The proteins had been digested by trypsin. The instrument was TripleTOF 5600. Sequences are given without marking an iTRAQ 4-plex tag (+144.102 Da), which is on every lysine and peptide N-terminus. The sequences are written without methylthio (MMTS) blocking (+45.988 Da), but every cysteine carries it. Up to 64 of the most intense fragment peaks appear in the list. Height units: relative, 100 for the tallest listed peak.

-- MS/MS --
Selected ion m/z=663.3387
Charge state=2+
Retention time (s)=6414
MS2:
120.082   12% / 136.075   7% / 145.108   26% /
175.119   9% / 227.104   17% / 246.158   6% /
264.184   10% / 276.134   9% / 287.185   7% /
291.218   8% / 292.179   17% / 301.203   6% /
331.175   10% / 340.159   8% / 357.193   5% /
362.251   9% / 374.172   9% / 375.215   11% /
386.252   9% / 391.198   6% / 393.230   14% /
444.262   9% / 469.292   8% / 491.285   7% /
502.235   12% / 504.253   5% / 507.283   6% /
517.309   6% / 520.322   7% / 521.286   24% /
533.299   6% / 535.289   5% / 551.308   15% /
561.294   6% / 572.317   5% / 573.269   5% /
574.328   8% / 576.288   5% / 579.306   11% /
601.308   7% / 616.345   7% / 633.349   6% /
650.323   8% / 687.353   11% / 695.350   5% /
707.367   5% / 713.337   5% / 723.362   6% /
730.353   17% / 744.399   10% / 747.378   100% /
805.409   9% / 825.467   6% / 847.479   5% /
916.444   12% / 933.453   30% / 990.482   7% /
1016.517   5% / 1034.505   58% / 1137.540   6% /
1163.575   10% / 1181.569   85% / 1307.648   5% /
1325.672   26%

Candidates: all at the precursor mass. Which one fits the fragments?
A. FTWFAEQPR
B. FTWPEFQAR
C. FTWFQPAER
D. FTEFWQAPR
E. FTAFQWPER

Answer: B
Totals of matched b and y ions: 7 for A, 11 for B, 7 for C, 5 for D and 5 for E.

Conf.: 0.99
Annotated peaks:
175.119 → y1
246.158 → y2
521.286 → y4
650.323 → y5
747.378 → y6
933.453 → y7
1034.505 → y8
292.179 → b1
393.230 → b2
579.306 → b3
805.409 → b5
357.193 → y3-NH3
504.253 → y4-NH3
730.353 → y6-NH3
916.444 → y7-NH3
375.215 → b2-H2O
561.294 → b3-H2O
264.184 → a1
551.308 → a3
1325.672 → prec
227.104 → internal-PE
276.134 → internal-FQ
374.172 → internal-PEF
573.269 → internal-PEFQA
120.082 → immonium F
145.108 → whole tag